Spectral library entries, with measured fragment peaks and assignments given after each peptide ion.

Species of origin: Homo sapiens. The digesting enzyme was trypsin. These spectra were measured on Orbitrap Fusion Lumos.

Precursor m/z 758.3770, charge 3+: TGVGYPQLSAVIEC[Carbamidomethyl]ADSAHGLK
159.076 : 0.25 [b(2)]
178.220 : 0.17
193.096 : 0.12
198.123 : 0.11 [int. PQ-CO]
213.123 : 0.10
226.118 : 0.78 [int. PQ]
243.144 : 0.09
244.166 : 0.11
258.145 : 0.19 [b(3)]
277.118 : 0.27
297.155 : 0.10 [b(4)-H2O]
315.166 : 0.23 [b(4)]
317.219 : 0.20 [y(3)]
339.203 : 0.49 [int. PQL]
361.152 : 0.13
366.177 : 0.12
376.186 : 0.25
401.185 : 0.19
408.226 : 0.12
426.234 : 0.16 [int. PQLS]
432.227 : 0.14
433.209 : 0.21
450.235 : 0.38 [a(5)]
454.276 : 0.26 [y(4)]
460.217 : 0.13 [b(5)-H2O]
469.279 : 0.08
478.231 : 0.14 [b(5)]
479.259 : 0.08
497.272 : 0.21 [int. PQLSA]
535.240 : 0.10 [y(10)-H2O^2]
596.340 : 0.32 [int. PQLSAV]
612.348 : 0.26 [y(6)]
685.028 : 0.24
727.373 : 0.32 [y(7)]
729.356 : 0.08 [y(14)^2]
740.359 : 0.08
748.843 : 0.08
768.852 : 0.09
798.411 : 0.36 [y(8)]
827.371 : 0.11
838.472 : 0.09
849.931 : 0.10 [y(16)^2]
856.358 : 0.10
880.928 : 0.18
886.452 : 0.08
889.453 : 0.11 [y(17)-H2O^2]
889.950 : 0.14 [y(17)-NH3^2]
898.451 : 1.00 [y(17)^2]
941.378 : 0.08
958.442 : 0.54 [y(9)]
974.493 : 0.16 [b(10)]
1061.473 : 0.25
1069.471 : 0.18 [y(10)-H2O]
1070.506 : 0.08
1073.552 : 0.15 [b(11)]
1079.522 : 0.12
1087.482 : 0.83 [y(10)]
1174.546 : 0.09
1200.564 : 0.87 [y(11)]
1299.635 : 0.52 [y(12)]
1370.673 : 0.28 [y(13)]
1371.657 : 0.14
1457.700 : 0.53 [y(14)]
1570.789 : 0.31 [y(15)]
Est. probability: 0.99

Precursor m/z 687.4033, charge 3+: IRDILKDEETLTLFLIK
159.090 : 0.15
175.119 : 0.35
260.198 : 0.20 [y(2)]
262.152 : 0.18
286.623 : 0.16
341.109 : 0.53
349.155 : 0.22
354.729 : 0.17
375.236 : 0.21
409.178 : 0.21
425.165 : 0.17
426.200 : 0.24
492.276 : 0.21 [b(8)^2]
538.301 : 0.25
582.362 : 0.38
583.376 : 0.19
611.384 : 0.49 [b(5)]
672.861 : 0.24
685.366 : 0.33
734.476 : 0.30 [y(6)]
739.477 : 0.21 [b(6)]
772.397 : 0.86
844.455 : 0.19 [b(14)^2]
847.558 : 0.30 [y(7)]
919.471 : 1.00
948.610 : 0.36 [y(8)]
1129.577 : 0.23
1130.578 : 0.27
Est. probability: 0.99

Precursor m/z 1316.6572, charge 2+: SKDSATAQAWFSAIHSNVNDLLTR
175.119 : 0.13 [y(1)]
178.220 : 0.21
204.086 : 0.15
269.200 : 0.15
331.160 : 0.19 [b(3)]
345.002 : 0.16
437.654 : 0.13
481.213 : 0.16
502.333 : 0.40 [y(4)]
555.829 : 0.15
731.399 : 0.30 [y(6)]
789.369 : 0.19 [b(8)]
860.407 : 0.30 [b(9)]
861.432 : 0.21
1031.541 : 0.51 [y(9)]
1151.578 : 0.22 [y(21)^2]
1168.601 : 1.00 [y(10)]
1193.573 : 0.28
1281.692 : 0.34 [y(11)]
1307.664 : 0.34 [prec-H2O^2]
1308.143 : 0.50 [prec-NH3^2]
1352.713 : 0.30 [y(12)]
1439.757 : 0.83 [y(13)]
1535.796 : 0.26
1586.829 : 0.56 [y(14)]
1601.764 : 0.19 [b(15)]
1772.892 : 0.48 [y(15)]
1843.934 : 0.44 [y(16)]
Est. probability: 0.99

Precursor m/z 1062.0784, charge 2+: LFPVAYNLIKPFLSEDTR
169.133 : 0.18 [int. PV-CO]
175.118 : 0.07 [y(1)]
197.128 : 0.13 [int. PV]
214.154 : 0.03
228.133 : 0.04 [int. NL]
233.165 : 0.14 [a(2)]
242.111 : 0.03
261.159 : 0.15 [b(2)]
268.165 : 0.28 [int. PVA]
276.166 : 0.56 [y(2)]
344.196 : 0.03 [int. FPV]
349.150 : 0.06 [int. AYN]
358.213 : 0.09 [b(3)]
381.250 : 0.06
391.193 : 0.07 [y(3)]
403.233 : 0.06
415.239 : 0.04
431.226 : 0.07 [int. PVAY]
462.236 : 0.05 [int. AYNL]
463.231 : 0.03
500.325 : 0.04 [a(5)]
528.243 : 0.07
528.322 : 0.05 [b(5)]
545.270 : 0.07 [int. PVAYN]
575.316 : 0.06
607.263 : 0.05 [y(5)]
630.358 : 0.05
641.328 : 0.05
658.355 : 0.16 [int. PVAYNL]
743.446 : 0.05
754.412 : 0.04
771.434 : 0.10
798.422 : 0.04 [y(13)^2]
805.426 : 0.06 [b(7)]
833.942 : 0.03 [y(14)^2]
834.437 : 0.08
890.526 : 0.06
918.497 : 0.05
919.510 : 0.06
923.496 : 0.08 [y(16)-NH3^2]
932.002 : 0.43 [y(16)^2]
947.444 : 0.04 [y(8)-NH3]
964.471 : 1.00 [y(8)]
966.491 : 0.05
1005.538 : 0.06 [y(17)^2]
1031.589 : 0.04 [b(9)]
1053.570 : 0.06 [prec-NH3^2]
1092.567 : 0.53 [y(9)]
1094.608 : 0.05
1111.657 : 0.04
1205.650 : 0.42 [y(10)]
1318.732 : 0.19 [y(11)]
1416.753 : 0.03
1432.773 : 0.25 [y(12)]
1578.805 : 0.06 [y(13)-NH3]
1588.834 : 0.05
1595.836 : 0.26 [y(13)]
1597.828 : 0.07
1612.871 : 0.06
1666.877 : 0.20 [y(14)]
1668.907 : 0.06
1765.940 : 0.06 [y(15)]
1849.015 : 0.04
1862.997 : 0.11 [y(16)]
Est. probability: 0.99